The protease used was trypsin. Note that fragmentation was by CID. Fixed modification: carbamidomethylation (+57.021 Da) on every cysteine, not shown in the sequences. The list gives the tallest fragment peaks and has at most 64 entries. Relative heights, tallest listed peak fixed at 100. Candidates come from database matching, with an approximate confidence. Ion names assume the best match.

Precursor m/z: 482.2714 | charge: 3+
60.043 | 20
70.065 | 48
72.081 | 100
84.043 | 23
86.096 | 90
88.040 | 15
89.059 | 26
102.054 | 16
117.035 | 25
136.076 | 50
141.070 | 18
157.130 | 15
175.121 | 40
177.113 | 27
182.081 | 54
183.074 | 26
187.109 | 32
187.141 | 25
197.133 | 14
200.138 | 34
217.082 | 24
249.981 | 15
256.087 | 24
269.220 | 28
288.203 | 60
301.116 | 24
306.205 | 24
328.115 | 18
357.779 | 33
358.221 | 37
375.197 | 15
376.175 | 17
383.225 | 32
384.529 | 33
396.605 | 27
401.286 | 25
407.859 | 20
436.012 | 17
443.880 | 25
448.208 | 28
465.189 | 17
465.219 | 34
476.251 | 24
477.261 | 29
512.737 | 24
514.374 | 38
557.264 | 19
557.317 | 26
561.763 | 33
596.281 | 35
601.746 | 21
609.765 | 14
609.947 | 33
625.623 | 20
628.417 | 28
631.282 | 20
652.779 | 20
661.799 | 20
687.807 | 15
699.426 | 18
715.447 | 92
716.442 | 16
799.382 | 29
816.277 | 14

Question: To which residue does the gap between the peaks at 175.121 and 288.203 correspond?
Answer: Measured gap 113.082 versus residue mass 113.084: a match to leucine or isoleucine (L/I).

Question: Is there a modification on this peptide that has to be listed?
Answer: No modification to report.

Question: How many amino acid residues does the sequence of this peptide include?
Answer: Peptide length = 13 residues.

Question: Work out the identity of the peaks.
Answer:
175.121 y1+ +R
288.203 y2+ +L
401.286 y3+ +I
514.374 y4+ +L
628.417 y5+ +N
715.447 y6+ +S
358.221 y6++
631.282 b6+
557.317 y10-H2O++
183.074 b2-H2O+
799.382 b8-H2O+
102.054 a1+
60.043 S immonium
72.081 V immonium
86.096 L/I immonium
88.040 D immonium

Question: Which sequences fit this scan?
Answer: EALTDTVSNLILR [99%]

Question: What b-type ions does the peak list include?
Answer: b6.

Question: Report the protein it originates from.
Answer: DNA-binding protein (cheY, I3R432), residues 106 to 118.